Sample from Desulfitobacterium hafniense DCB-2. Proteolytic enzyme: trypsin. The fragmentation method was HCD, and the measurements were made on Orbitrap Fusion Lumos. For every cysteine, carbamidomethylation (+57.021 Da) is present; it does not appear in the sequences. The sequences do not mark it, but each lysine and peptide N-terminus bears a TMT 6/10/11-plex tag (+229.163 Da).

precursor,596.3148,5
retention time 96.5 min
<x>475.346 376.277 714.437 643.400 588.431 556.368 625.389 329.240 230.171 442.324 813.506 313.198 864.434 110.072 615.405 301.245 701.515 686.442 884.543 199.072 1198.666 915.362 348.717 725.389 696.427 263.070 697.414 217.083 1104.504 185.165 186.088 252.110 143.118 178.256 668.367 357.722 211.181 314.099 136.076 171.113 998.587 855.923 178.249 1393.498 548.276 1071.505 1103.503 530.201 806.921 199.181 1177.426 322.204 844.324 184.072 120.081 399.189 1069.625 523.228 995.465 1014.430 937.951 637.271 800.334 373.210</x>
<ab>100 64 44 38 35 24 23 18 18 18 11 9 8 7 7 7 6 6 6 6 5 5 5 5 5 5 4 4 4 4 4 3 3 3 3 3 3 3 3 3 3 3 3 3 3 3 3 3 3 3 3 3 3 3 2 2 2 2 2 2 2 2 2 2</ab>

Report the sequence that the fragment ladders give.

In neutral form, the 5+ precursor at m/z 596.3148 has a mass of 2976.538 Da.

Start at 19.018 (water plus a proton) and follow the y series from the C-terminus:
y1 376.277: +357.259 = K(+229.16)
y2 475.346: +99.069 = V
y3 588.431: +113.085 = L/I
y4 701.515: +113.084 = L/I
Remaining mass between the last y ion and MH+: 2276.03 = a gap, left open

From the N-terminus, the b series, with one proton (1.007) as its origin:
b1 329.240: +328.233 = V with the terminal +229.16
b2 442.324: +113.084 = L/I
b3 556.368: +114.044 = N
b4 643.400: +87.032 = S
b5 714.437: +71.037 = A
b6 813.506: +99.069 = V
b7 884.543: +71.037 = A
b8 998.587: +114.044 = N
b9 1069.625: +71.038 = A
b10 1198.666: +129.041 = E

Given the precursor mass, the b ion at 1198.666 and the y ion at 701.515 break bonds that are 1078.37 apart: a gap, left open

These singly charged ions give only part of the sequence: VLNSAVANAE[gap 1078.37]LLVK. I and L are not distinguished.

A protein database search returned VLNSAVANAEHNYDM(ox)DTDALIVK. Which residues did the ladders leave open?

HNYDM(ox)DTDA accounts for the 1078.37 gap (calc. 1078.366).
The whole peptide comes to 2976.527 Da, against 2976.538 measured.

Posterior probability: 0.99
Annotation: 110.07 is imm. H, 136.08 is imm. Y, 143.12 is int(AV-28), 171.11 is int(AV), 186.09 is int(AN), 199.07 is int(DT-18), 217.08 is int(DT), 230.17 is cleaved tag, 252.11 is int(HN), 263.07 is int(DM(ox)), 301.25 is a1, 329.24 is b1, 376.28 is y1, 442.32 is b2, 475.35 is y2, 530.20 is int(HNYD), 556.37 is b3, 588.43 is y3, 615.41 is a4, 625.39 is b4-18, 643.40 is b4, 668.37 is b11^2+, 686.44 is a5, 696.43 is b5-18, 697.41 is b5-17, 701.52 is y4, 714.44 is b5, 725.39 is b12^2+, 806.92 is b13^2+, 813.51 is b6, 855.92 is b14-17^2+, 864.43 is b14^2+, 884.54 is b7, 937.95 is b15^2+, 995.47 is b16^2+, 998.59 is b8, 1069.63 is b9, 1103.50 is b18^2+, 1198.67 is b10